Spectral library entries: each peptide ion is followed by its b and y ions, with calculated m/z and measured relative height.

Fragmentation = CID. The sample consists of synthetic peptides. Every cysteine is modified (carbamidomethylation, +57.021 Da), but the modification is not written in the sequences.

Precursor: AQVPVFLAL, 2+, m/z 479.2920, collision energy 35
[
200.103 [121] (b(2))
203.139 [198] (y(2))
299.171 [275] (b(3))
316.223 [593] (y(3))
396.224 [55] (b(4))
463.292 [516] (y(4))
495.293 [450] (b(5))
562.360 [22] (y(5))
642.361 [1000] (b(6))
659.413 [494] (y(6))
755.445 [428] (b(7))
758.481 [22] (y(7))
826.482 [527] (b(8))
]

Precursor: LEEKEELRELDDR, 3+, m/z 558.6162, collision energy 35
[
175.119 [110] (y(1))
243.134 [240] (b(2))
259.632 [30] (y(4)^2)
290.146 [290] (y(2))
315.161 [50] (b(5)^2)
324.153 [30] (y(5)^2)
372.177 [70] (b(3))
402.204 [110] (y(6)^2)
405.173 [50] (y(3))
436.224 [120] (b(7)^2)
458.746 [320] (y(7)^2)
500.271 [50] (b(4))
518.257 [90] (y(4))
523.267 [170] (y(8)^2)
578.796 [130] (b(9)^2)
587.789 [150] (y(9)^2)
629.314 [80] (b(5))
635.338 [80] (b(10)^2)
647.299 [110] (y(5))
651.836 [170] (y(10)^2)
692.851 [720] (b(11)^2)
716.357 [1000] (y(11)^2)
750.365 [160] (b(12)^2)
758.357 [200] (b(6))
780.879 [120] (y(12)^2)
803.401 [80] (y(6))
871.441 [110] (b(7))
916.485 [10] (y(7))
1027.542 [20] (b(8))
]

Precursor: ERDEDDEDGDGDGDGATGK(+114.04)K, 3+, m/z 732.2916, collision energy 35
[
286.151 [40] (b(2))
309.682 [20] (y(5)^2)
338.193 [40] (y(6)^2)
380.641 [20] (b(6)^2)
389.251 [60] (y(2))
395.706 [20] (y(7)^2)
401.178 [130] (b(3))
424.217 [210] (y(8)^2)
445.162 [10] (b(7)^2)
446.272 [360] (y(3))
481.731 [90] (y(9)^2)
502.676 [40] (b(8)^2)
510.241 [400] (y(10)^2)
530.221 [120] (b(4))
531.186 [70] (b(9)^2)
547.320 [1000] (y(4))
567.755 [140] (y(11)^2)
588.700 [190] (b(10)^2)
596.265 [410] (y(12)^2)
617.211 [40] (b(11)^2)
618.357 [210] (y(5))
645.247 [220] (b(5))
653.779 [260] (y(13)^2)
674.724 [260] (b(12)^2)
675.378 [910] (y(6))
703.235 [80] (b(13)^2)
718.300 [270] (y(14)^2)
760.274 [470] (b(6))
760.748 [170] (b(14)^2)
775.814 [150] (y(15)^2)
789.259 [160] (b(15)^2)
790.405 [220] (y(7))
824.778 [170] (b(16)^2)
847.427 [530] (y(8))
875.301 [70] (b(17)^2)
889.317 [330] (b(7))
897.848 [20] (y(17)^2)
903.812 [10] (b(18)^2)
955.362 [80] (y(18)^2)
962.454 [110] (y(9))
1004.344 [520] (b(8))
1019.475 [190] (y(10))
1024.881 [170] (b(19)^2)
1033.412 [20] (y(19)^2)
1061.365 [130] (b(9))
1134.502 [60] (y(11))
1176.392 [390] (b(10))
1191.524 [20] (y(12))
1233.414 [50] (b(11))
1306.551 [10] (y(13))
1348.441 [130] (b(12))
1405.462 [10] (b(13))
1520.489 [20] (b(14))
]

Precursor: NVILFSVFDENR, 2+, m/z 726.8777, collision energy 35
[
214.119 [53] (b(2))
327.203 [404] (b(3))
418.204 [88] (y(3))
433.704 [35] (y(7)^2)
440.287 [211] (b(4))
507.238 [35] (y(8)^2)
533.231 [333] (y(4))
563.780 [88] (y(9)^2)
587.355 [491] (b(5))
620.322 [438] (y(10)^2)
669.856 [158] (y(11)^2)
674.387 [474] (b(6))
680.300 [1000] (y(5))
773.456 [386] (b(7))
779.368 [631] (y(6))
866.400 [912] (y(7))
920.524 [193] (b(8))
1013.469 [895] (y(8))
1035.551 [53] (b(9))
1126.553 [579] (y(9))
1164.594 [70] (b(10))
1239.637 [316] (y(10))
1278.636 [18] (b(11))
]

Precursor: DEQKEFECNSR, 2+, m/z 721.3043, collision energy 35
[
245.077 [70] (b(2))
262.151 [40] (y(2))
373.135 [110] (b(3))
376.194 [50] (y(3))
501.230 [60] (b(4))
535.240 [220] (y(8)^2)
536.225 [410] (y(4))
590.732 [760] (b(9)^2)
599.269 [340] (y(9)^2)
630.273 [250] (b(5))
663.791 [440] (y(10)^2)
665.267 [370] (y(5))
777.341 [100] (b(6))
812.336 [910] (y(6))
906.384 [140] (b(7))
941.378 [1000] (y(7))
1066.415 [20] (b(8))
1069.473 [290] (y(8))
1180.458 [40] (b(9))
1197.532 [20] (y(9))
1267.490 [10] (b(10))
]

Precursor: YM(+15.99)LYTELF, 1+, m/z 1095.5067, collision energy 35
[
424.190 [170] (b(3))
587.253 [100] (b(4))
672.324 [60] (y(5))
688.301 [50] (b(5))
785.408 [80] (y(6))
817.344 [470] (b(6))
930.428 [1000] (b(7))
]

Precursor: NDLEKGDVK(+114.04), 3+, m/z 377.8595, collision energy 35
[
180.616 [20] (y(2)^2)
230.077 [300] (b(2))
261.156 [230] (y(1))
266.640 [20] (y(4)^2)
300.653 [10] (b(5)^2)
329.164 [50] (b(6)^2)
330.687 [60] (y(5)^2)
343.161 [200] (b(3))
360.224 [150] (y(2))
386.677 [220] (b(7)^2)
395.209 [290] (y(6)^2)
436.211 [90] (b(8)^2)
451.751 [1000] (y(7)^2)
472.204 [210] (b(4))
509.264 [530] (y(8)^2)
532.273 [20] (y(4))
660.367 [20] (y(5))
772.347 [30] (b(7))
]

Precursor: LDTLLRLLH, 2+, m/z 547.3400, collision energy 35
[
156.077 [80] (y(1))
229.118 [60] (b(2))
269.161 [50] (y(2))
326.219 [10] (y(5)^2)
330.166 [90] (b(3))
356.721 [10] (b(6)^2)
382.245 [70] (y(3))
413.263 [30] (b(7)^2)
433.285 [880] (y(7)^2)
443.250 [30] (b(4))
469.805 [20] (b(8)^2)
490.798 [260] (y(8)^2)
538.346 [490] (y(4))
651.430 [280] (y(5))
712.435 [110] (b(6))
764.514 [110] (y(6))
825.519 [160] (b(7))
865.562 [150] (y(7))
938.603 [1000] (b(8))
980.589 [40] (y(8))
]

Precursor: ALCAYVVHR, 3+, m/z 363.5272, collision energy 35
[
175.119 [20] (y(1))
185.128 [90] (b(2))
312.178 [20] (y(2))
337.193 [20] (y(5)^2)
345.159 [60] (b(3))
372.711 [60] (y(6)^2)
411.246 [30] (y(3))
452.727 [1000] (y(7)^2)
509.269 [50] (y(8)^2)
510.315 [20] (y(4))
579.260 [20] (b(5))
673.378 [20] (y(5))
]

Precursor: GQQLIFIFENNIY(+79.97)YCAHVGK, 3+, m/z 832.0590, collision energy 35
[
303.203 [10] (y(3))
314.146 [40] (b(3))
427.230 [70] (b(4))
440.262 [20] (y(4))
511.299 [10] (y(5))
539.215 [30] (y(8)^2)
540.314 [110] (b(5))
652.778 [30] (y(10)^2)
671.329 [20] (y(6))
687.382 [70] (b(6))
709.800 [70] (y(11)^2)
774.321 [90] (y(12)^2)
800.466 [190] (b(7))
847.855 [200] (y(13)^2)
904.397 [270] (y(14)^2)
947.535 [30] (b(8))
977.932 [1000] (y(15)^2)
1034.474 [520] (y(16)^2)
1076.578 [40] (b(9))
1077.422 [70] (y(8))
1091.016 [380] (y(17)^2)
1096.487 [20] (b(17)^2)
1155.045 [450] (y(18)^2)
1190.620 [20] (b(10))
1219.074 [10] (y(19)^2)
]

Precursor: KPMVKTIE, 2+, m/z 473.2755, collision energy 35
[
148.060 [75] (y(1))
226.155 [100] (b(2))
228.636 [50] (b(4)^2)
261.145 [100] (y(2))
343.207 [125] (b(6)^2)
357.195 [25] (b(3))
362.192 [25] (y(3))
399.749 [350] (b(7)^2)
409.228 [775] (y(7)^2)
456.264 [600] (b(4))
490.287 [100] (y(4))
584.359 [250] (b(5))
589.356 [125] (y(5))
685.407 [75] (b(6))
720.396 [200] (y(6))
798.491 [150] (b(7))
817.449 [1000] (y(7))
]

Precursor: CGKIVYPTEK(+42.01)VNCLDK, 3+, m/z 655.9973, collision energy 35
[
218.059 [20] (b(2))
262.140 [90] (y(2))
268.131 [30] (y(4)^2)
279.657 [20] (b(5)^2)
325.152 [20] (y(5)^2)
346.154 [80] (b(3))
361.189 [40] (b(6)^2)
374.687 [30] (y(6)^2)
375.224 [80] (y(3))
409.715 [80] (b(7)^2)
459.238 [210] (b(4))
460.239 [200] (b(8)^2)
524.261 [270] (y(8)^2)
524.760 [130] (b(9)^2)
535.254 [160] (y(4))
558.307 [510] (b(5))
574.784 [60] (y(9)^2)
609.813 [770] (b(10)^2)
623.311 [700] (y(10)^2)
649.297 [1000] (y(5))
704.842 [190] (y(11)^2)
716.369 [110] (b(12)^2)
721.370 [990] (b(6))
748.366 [700] (y(6))
754.377 [70] (y(12)^2)
796.384 [130] (b(13)^2)
810.919 [40] (y(13)^2)
818.423 [50] (b(7))
852.926 [220] (b(14)^2)
874.966 [40] (y(14)^2)
903.477 [90] (y(15)^2)
910.440 [500] (b(15)^2)
918.471 [400] (y(7))
919.471 [270] (b(8))
1047.514 [170] (y(8))
1048.513 [170] (b(9))
1148.562 [40] (y(9))
1245.614 [20] (y(10))
]

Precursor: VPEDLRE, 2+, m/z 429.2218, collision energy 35
[
197.128 [30] (b(2))
304.162 [10] (y(2))
326.171 [10] (b(3))
355.695 [20] (b(6)^2)
379.688 [1000] (y(6)^2)
417.246 [50] (y(3))
441.198 [30] (b(4))
532.273 [30] (y(4))
661.315 [110] (y(5))
758.368 [80] (y(6))
]

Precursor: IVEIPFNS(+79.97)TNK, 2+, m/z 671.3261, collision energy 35
[
213.160 [140] (b(2))
261.156 [100] (y(2))
342.202 [380] (b(3))
444.187 [100] (y(7)^2)
455.286 [320] (b(4))
500.729 [20] (y(8)^2)
529.202 [30] (y(4))
565.250 [80] (y(9)^2)
614.784 [30] (y(10)^2)
643.245 [70] (y(5))
790.313 [30] (y(6))
813.451 [20] (b(7))
887.366 [1000] (y(7))
1000.450 [150] (y(8))
1129.493 [160] (y(9))
]